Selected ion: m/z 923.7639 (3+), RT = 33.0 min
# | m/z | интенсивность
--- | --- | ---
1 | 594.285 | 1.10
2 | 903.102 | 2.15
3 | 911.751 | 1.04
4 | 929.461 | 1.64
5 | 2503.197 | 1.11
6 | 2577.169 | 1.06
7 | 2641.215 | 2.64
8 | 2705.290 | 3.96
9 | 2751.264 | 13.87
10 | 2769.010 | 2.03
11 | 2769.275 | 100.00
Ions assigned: 929.461 = y8 | 2503.197 = y20 | 594.285 = b5 | 2769.275 = precursor
Sequence: EHDVLHFM(+15.99)C(+57.02)NYLHKPTEDRPSK (toss-up, 60%)

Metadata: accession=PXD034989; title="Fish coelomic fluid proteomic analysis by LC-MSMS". Protease: trypsin. Instrument = timsTOF Pro.